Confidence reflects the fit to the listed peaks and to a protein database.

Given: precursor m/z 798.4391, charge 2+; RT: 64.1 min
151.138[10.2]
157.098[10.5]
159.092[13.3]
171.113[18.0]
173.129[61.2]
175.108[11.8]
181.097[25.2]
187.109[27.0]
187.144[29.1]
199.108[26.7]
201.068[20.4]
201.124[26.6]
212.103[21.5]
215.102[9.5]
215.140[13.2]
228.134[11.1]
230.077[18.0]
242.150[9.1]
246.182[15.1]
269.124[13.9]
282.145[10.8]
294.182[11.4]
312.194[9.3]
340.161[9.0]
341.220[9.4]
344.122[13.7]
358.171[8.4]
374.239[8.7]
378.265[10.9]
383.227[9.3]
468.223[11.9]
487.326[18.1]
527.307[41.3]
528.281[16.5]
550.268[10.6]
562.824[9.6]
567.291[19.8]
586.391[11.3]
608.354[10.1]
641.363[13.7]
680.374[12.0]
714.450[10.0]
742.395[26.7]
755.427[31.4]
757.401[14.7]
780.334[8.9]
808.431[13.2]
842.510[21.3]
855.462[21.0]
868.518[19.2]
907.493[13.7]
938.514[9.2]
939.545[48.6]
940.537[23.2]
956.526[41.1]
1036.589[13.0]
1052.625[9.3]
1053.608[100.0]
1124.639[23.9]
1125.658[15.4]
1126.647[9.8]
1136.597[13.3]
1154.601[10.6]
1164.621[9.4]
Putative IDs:
  SINDNIAIFTEVQK[Label:2H(4)], probable, 90%
Chemical formula: C70H110[2H]4N18O24
Theoretical neutral mass: 1594.8504 Da
Mass error: +8.3 ppm
Bond coverage: 9 of 13
Measured neutral mass: 1594.864 Da
Order taken from the database: S1-I2, D4-N5, T10-E11, V12-Q13
What each peak is: y1+ (151.138); a2+ (173.129); b2+ (201.124); int(NDN) (344.122); y3+ (378.265); y5+ (608.354); y11++ (641.363); y6+ (755.427); y7+ (868.518); y8+ (939.545); y9+ (1052.625)

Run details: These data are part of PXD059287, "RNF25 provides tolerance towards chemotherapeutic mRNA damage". organism=Homo sapiens. SILAC HAP1 lysates (RIPA, 500 mM NaCl, sonication) pooled 1:1:1, acetone precipitated, trypsin digested; diGly antibody or TiO2 enrichment, SCX fractionation, StageTips; nanoLC C18 55 cm, DDA top15 HCD on Orbitrap. Sample details: strain: HAP1; material: cells; dose: 5 µM; time: 4 hours; extract: diGly (ubiquitin remnant) peptide enrichment. Enzyme used for proteolysis: trypsin. Mass spectrometer Q Exactive Plus, fragmentation HCD.